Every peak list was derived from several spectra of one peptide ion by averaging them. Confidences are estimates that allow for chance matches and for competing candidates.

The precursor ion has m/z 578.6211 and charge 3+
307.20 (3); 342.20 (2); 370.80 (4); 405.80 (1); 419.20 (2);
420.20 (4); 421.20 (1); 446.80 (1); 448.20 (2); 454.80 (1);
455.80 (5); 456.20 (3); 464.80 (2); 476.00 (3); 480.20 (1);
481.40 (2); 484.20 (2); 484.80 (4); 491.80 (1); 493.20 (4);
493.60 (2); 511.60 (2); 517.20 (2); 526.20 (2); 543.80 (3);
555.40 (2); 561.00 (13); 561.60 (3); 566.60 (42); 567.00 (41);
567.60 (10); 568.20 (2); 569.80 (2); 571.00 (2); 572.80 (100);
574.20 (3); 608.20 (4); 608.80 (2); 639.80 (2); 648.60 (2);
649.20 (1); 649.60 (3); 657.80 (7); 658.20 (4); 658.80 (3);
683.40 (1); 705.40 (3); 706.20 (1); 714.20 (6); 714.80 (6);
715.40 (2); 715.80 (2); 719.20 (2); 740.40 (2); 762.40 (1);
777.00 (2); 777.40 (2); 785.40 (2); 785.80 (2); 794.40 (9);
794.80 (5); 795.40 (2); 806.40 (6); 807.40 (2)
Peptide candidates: {"RPDNSLGSTGTEVIC(cam)K": 0.98}
Explained intensity: 34% | Backbone bonds with an ion: 5 of 15 | Residues the ladder does not order: R1-G7, S8-T9, G10-V13
Peak labels: 307.20 -> y2+, 420.20 -> y3+, 421.20 -> y3+ isotope, 572.80 -> p-H2O+++, 740.40 -> b7+, 794.40 -> b15++, 806.40 -> y7+, 807.40 -> y7+ isotope

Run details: Sampled organism(s): Danio rerio. How were the ions fragmented? By CID. The fragment scans are low resolution (about ±0.5 m/z).